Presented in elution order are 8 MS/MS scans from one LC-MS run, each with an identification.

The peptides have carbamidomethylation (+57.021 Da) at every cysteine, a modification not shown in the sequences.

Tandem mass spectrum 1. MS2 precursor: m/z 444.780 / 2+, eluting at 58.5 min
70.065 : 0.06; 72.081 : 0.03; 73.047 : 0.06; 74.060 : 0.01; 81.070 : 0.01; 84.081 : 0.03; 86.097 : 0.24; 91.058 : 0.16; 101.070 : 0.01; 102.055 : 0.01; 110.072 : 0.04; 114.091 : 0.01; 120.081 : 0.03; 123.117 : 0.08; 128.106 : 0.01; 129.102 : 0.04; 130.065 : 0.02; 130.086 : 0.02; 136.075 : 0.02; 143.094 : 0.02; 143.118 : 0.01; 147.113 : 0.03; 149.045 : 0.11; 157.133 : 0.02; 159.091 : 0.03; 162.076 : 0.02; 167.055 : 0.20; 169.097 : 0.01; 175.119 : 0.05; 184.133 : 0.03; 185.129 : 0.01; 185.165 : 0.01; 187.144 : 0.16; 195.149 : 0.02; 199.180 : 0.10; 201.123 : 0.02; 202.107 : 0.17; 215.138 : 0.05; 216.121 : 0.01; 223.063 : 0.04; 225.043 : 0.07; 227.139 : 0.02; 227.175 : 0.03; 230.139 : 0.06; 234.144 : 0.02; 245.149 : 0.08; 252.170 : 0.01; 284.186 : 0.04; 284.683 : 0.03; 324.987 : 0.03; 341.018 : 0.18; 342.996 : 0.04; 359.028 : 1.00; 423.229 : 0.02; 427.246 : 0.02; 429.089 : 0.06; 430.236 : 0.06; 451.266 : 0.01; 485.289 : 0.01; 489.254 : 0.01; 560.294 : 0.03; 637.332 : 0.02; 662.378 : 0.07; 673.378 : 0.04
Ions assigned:
  175.12 y1
  662.38 y6
  227.18 b2
  199.18 a2
  86.10 immonium L/I
Candidate sequences:
- ILSSLSLR, strong
Bond coverage: 2 of 7
Protein: PH domain leucine-rich repeat-containing protein phosphatase 2 (Phlpp2, Q8BXA7)
Protein positions: 541-548
Observed mass: 887.545 Da

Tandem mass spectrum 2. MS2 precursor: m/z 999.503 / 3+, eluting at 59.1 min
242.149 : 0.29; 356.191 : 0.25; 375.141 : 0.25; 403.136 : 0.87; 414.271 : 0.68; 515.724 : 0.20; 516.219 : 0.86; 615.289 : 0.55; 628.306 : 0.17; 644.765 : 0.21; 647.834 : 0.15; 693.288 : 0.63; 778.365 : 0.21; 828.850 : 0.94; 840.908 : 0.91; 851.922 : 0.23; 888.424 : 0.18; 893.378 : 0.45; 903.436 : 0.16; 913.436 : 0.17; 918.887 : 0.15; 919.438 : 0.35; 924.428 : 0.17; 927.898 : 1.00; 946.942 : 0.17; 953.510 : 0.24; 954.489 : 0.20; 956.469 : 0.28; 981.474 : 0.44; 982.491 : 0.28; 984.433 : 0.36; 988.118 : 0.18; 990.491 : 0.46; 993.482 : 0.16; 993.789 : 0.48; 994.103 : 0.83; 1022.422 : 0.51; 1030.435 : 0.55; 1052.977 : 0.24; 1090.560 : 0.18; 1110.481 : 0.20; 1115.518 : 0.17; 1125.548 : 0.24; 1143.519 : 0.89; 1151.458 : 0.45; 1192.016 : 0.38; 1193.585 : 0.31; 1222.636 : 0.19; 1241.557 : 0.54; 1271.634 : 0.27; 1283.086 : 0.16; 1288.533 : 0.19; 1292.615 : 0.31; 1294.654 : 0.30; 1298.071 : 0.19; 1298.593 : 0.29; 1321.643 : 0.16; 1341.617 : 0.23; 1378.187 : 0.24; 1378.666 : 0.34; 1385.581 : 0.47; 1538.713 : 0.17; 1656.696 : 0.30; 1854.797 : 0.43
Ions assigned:
  414.27 y4
  953.51 y9
  1090.56 y10
  1294.65 y12
  647.83 y12++
  1538.71 y14
  956.47 y17++
  1193.59 y21++
  1271.63 y23++
  1378.19 y25++
  242.15 b2
  356.19 b3
  1222.64 b11
  851.92 b15++
  993.48 parent-H2O+++
Candidate sequences:
- LQNVGVHVTHHHVEDGFHGTFSFPGLK, strong
Bond coverage: 11 of 26
Protein: Arylacetamide deacetylase (Aadac, Q99PG0)
Protein positions: 355-381
Observed mass: 2995.487 Da

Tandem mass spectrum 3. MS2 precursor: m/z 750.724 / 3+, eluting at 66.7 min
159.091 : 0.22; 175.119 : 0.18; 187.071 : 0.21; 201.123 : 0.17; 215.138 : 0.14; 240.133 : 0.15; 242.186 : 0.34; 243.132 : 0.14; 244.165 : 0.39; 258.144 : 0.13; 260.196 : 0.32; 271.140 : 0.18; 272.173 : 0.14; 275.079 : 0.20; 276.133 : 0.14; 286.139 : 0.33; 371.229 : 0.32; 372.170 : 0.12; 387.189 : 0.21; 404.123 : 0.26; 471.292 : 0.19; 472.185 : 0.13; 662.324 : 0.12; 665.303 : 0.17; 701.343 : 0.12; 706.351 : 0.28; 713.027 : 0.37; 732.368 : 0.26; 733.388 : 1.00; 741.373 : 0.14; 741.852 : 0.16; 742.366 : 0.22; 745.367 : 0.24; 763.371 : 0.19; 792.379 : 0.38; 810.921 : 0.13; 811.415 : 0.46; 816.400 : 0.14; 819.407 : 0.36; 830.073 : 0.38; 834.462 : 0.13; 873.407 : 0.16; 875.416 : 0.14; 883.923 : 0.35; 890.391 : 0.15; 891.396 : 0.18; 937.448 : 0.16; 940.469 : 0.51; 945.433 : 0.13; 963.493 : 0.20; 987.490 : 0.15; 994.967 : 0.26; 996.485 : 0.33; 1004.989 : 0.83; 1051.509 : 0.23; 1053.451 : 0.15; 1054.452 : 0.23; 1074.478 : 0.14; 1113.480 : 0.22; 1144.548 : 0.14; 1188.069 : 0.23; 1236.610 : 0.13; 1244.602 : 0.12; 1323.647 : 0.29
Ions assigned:
  260.20 y2
  706.35 y6
  834.46 y7
  963.49 y8
  1236.61 y10
  1323.65 y11
  662.32 y11++
  819.41 y14++
  883.92 y15++
  940.47 y16++
  1004.99 y17++
  713.03 y18+++
  242.19 b2
  371.23 b3
  875.42 y15-NH3++
  996.49 y17-NH3++
  811.42 b7-NH3
  387.19 int. EKE
Candidate sequences:
- LKELESQVSCLEKETSELK, very strong
Bond coverage: 11 of 18
Protein: Ribosome-binding protein 1 (Rrbp1, Q99PL5)
Protein positions: 1189-1207
Observed mass: 2249.150 Da

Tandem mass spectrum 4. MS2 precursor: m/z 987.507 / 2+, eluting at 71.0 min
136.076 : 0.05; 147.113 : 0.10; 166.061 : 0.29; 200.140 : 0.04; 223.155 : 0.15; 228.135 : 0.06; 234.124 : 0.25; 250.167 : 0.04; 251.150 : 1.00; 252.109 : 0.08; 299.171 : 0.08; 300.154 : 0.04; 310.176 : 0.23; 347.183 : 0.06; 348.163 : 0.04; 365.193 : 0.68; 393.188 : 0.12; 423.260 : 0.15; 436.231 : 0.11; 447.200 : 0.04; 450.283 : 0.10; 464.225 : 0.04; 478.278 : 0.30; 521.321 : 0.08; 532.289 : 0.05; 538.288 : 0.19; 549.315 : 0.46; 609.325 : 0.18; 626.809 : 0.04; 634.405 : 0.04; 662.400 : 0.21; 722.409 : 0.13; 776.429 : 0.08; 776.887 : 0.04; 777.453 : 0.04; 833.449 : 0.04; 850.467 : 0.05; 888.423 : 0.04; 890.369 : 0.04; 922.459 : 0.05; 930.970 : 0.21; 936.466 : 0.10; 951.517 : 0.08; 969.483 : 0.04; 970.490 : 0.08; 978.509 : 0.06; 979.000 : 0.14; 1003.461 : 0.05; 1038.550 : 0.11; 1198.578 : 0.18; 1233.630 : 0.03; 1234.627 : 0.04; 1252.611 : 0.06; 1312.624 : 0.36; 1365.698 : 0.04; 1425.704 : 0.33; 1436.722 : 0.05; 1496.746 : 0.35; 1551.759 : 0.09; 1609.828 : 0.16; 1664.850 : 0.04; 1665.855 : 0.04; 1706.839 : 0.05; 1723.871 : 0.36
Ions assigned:
  147.11 y1
  310.18 y2
  423.26 y3
  538.29 y4
  609.33 y5
  722.41 y6
  850.47 y7
  951.52 y8
  1038.55 y9
  1198.58 y10
  1312.62 y11
  1425.70 y12
  1496.75 y13
  1609.83 y14
  1723.87 y15
  930.97 y16++
  251.15 b2
  365.19 b3
  478.28 b4
  549.32 b5
  662.40 b6
  936.47 b8
  1252.61 b11
  626.81 b11++
  1365.70 b12
  1436.72 b13
  1551.76 b14
  1664.85 b15
  833.45 y7-NH3
  1706.84 y15-NH3
  922.46 y16-NH3++
  347.18 b3-H2O
  348.16 b3-NH3
  532.29 b5-NH3
  223.16 a2
  450.28 a4
  521.32 a5
  634.41 a6
  978.51 parent-H2O++
  979.00 parent-NH3++
  200.14 int. NL-CO
  228.14 int. NL
  252.11 int. HN
  299.17 int. NLA
  300.15 int. LAD
  436.23 int. HNLA
  136.08 immonium Y
  1665.86 b15 M+1
Candidate sequences:
- IHNLALNCSTQLADLYK, very strong
Bond coverage: 16 of 16
Protein: SEC24 homolog D, COPII coat complex component (Sec24d, Q6NXL1)
Protein positions: 762-778
Observed mass: 1972.999 Da

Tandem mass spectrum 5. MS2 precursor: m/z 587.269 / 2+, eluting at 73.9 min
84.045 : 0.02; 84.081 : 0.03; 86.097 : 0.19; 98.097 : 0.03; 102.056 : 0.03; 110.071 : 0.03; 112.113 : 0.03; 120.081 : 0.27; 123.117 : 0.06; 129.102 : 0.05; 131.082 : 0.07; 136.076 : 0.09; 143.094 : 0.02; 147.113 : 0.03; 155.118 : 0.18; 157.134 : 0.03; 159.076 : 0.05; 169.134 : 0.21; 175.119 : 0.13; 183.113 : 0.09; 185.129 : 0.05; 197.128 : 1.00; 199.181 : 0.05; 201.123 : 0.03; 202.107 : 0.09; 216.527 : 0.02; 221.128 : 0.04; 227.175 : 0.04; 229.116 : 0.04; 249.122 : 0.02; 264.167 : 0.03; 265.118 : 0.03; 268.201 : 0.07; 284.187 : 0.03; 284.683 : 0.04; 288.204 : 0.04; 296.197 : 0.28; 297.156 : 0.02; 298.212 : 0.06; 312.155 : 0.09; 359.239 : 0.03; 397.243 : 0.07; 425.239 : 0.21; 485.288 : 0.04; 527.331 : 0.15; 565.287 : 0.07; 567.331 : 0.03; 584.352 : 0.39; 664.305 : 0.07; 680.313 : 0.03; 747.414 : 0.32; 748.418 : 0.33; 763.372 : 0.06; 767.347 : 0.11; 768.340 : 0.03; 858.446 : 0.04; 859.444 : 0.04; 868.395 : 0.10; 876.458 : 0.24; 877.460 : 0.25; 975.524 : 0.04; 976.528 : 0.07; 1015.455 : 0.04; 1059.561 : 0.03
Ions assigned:
  175.12 y1
  565.29 y4
  680.31 y5
  767.35 y6
  868.40 y7
  1015.46 y8
  159.08 b2
  131.08 a2
  120.08 immonium F
Candidate sequences:
- SAFTSDGWFR, strong
Bond coverage: 6 of 9
Protein: Malonate--CoA ligase ACSF3, mitochondrial (Acsf3, Q3URE1)
Protein positions: 443-452
Observed mass: 1172.523 Da

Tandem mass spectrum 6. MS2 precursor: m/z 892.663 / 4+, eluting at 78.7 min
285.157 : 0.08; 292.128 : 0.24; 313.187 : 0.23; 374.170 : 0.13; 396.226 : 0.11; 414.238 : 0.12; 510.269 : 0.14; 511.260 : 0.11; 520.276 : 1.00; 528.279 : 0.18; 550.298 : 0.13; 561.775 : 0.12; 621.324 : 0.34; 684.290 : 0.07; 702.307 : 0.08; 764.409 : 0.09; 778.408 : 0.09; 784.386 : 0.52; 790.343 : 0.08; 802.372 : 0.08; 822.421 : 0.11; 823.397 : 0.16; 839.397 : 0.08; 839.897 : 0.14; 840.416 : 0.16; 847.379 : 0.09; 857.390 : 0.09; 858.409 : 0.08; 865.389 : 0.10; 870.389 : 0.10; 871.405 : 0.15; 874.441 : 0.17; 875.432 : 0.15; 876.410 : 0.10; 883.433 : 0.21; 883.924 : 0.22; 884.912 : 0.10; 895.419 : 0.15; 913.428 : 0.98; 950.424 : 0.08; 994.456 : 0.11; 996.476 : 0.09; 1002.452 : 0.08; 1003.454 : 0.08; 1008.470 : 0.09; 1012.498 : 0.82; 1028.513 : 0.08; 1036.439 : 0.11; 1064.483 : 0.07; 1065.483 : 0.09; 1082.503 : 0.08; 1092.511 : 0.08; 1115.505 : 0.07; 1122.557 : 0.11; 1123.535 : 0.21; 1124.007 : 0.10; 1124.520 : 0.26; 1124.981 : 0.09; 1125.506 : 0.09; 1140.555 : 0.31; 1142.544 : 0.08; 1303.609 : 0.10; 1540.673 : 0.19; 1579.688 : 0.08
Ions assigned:
  520.28 y4
  621.32 y5
  784.39 y6
  913.43 y7
  1012.50 y8
  1140.56 y9
  1303.61 y10
  847.38 y21+++
  313.19 b3
  414.24 b4
  528.28 b5
  840.42 b9
  1028.51 b11
  895.42 y7-H2O
  1122.56 y9-H2O
  561.78 y9-H2O++
  994.46 y17-NH3++
  396.23 b4-H2O
  510.27 b5-H2O
  822.42 b9-H2O
  823.40 b9-NH3
  1124.01 b22-H2O++
  292.13 int. YQ
  374.17 int. PFE
Candidate sequences:
- AQITNPSGASTECFVKDNADGTYQVEYTPFEK, strong
Bond coverage: 12 of 31
Protein: Filamin-B (Flnb, Q80X90)
Protein positions: 1268-1299
Observed mass: 3566.623 Da

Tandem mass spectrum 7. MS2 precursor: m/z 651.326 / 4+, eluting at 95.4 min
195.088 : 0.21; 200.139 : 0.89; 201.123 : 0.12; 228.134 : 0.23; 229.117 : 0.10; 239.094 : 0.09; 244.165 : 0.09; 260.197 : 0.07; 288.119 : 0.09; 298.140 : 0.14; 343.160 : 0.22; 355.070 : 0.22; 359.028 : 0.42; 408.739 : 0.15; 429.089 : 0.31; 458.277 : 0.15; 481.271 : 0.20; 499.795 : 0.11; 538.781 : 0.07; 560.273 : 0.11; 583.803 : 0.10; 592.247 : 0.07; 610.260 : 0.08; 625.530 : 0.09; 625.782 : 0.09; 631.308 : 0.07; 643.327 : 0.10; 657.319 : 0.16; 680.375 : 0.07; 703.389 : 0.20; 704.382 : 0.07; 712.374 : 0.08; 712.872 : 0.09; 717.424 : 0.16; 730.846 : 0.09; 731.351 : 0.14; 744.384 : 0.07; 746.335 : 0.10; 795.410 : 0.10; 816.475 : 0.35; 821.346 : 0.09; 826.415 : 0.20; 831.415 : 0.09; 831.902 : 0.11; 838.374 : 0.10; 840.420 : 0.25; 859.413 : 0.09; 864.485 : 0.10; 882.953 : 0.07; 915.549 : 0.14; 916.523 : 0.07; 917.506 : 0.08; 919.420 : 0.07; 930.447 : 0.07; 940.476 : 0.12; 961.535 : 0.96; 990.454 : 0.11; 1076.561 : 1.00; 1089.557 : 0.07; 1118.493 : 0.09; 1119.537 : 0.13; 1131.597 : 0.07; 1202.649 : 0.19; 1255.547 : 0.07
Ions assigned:
  260.20 y2
  680.38 y5
  795.41 y6
  712.37 y11++
  826.42 y13++
  882.95 y14++
  940.48 y15++
  610.26 b5
  838.37 b7
  592.25 b5-H2O
  821.35 b7-NH3
  712.87 y11++ M+1
Candidate sequences:
- QHQESLDINNPRDFIDCFLIK, strong
Bond coverage: 8 of 20
Protein: unspecific monooxygenase (Cyp2c65, Q148B1)
Protein positions: 250-270
Observed mass: 2601.275 Da

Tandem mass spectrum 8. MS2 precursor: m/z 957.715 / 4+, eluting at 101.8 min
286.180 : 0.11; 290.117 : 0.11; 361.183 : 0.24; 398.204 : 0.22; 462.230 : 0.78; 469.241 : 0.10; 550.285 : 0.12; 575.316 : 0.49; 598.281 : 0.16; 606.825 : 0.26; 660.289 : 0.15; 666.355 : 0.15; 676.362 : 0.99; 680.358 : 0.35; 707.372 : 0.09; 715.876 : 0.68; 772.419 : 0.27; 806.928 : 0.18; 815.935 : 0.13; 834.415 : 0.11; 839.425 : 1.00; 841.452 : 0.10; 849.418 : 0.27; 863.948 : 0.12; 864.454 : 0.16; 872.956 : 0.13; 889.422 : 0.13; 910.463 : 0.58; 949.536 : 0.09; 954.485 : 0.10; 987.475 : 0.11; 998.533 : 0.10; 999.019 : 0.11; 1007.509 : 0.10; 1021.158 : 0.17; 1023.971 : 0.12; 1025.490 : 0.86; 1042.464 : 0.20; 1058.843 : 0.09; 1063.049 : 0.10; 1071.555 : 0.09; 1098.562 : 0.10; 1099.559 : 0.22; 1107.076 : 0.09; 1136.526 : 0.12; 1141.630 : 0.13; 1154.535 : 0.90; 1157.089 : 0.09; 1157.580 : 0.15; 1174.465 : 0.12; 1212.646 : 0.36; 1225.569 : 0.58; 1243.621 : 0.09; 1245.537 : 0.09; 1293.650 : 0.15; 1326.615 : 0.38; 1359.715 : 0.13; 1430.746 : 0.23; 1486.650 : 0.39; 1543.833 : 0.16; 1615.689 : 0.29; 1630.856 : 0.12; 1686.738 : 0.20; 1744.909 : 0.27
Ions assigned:
  361.18 y3
  462.23 y4
  575.32 y5
  676.36 y6
  839.43 y7
  910.46 y8
  1025.49 y9
  1154.54 y10
  1225.57 y11
  1326.62 y12
  1486.65 y13
  1615.69 y14
  1686.74 y15
  1042.46 y19++
  290.12 b3
  889.42 b8
  1099.56 b10
  550.29 b10++
  1212.65 b11
  606.83 b11++
  1359.72 b12
  680.36 b12++
  1430.75 b13
  715.88 b13++
  1543.83 b14
  772.42 b14++
  1630.86 b15
  815.94 b15++
  1744.91 b16
  872.96 b16++
  1071.56 b20++
  1107.08 b21++
  1136.53 y10-H2O
  806.93 b15-H2O++
  863.95 b16-H2O++
  999.02 b19-NH3++
  1063.05 b20-NH3++
  1098.56 b21-NH3++
  398.20 int. PTAQ
  469.24 int. PTAQA
  598.28 int. PTAQAE
  864.45 b16-H2O++ M+1
Candidate sequences:
- AM(ox)ASINERPIIFALSNPTAQAECTAEDAYTLTEGR, very strong
Bond coverage: 22 of 34
Protein: NAD-dependent malic enzyme, mitochondrial (Me2, Q99KE1)
Protein positions: 406-440
Observed mass: 3826.831 Da

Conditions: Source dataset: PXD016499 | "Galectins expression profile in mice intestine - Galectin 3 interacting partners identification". Species of origin: Mus musculus. Recorded for this sample: strain: C57BL/6; material: jejunum enterocytes. Protein cleavage by trypsin. Fragmentation was carried out by HCD.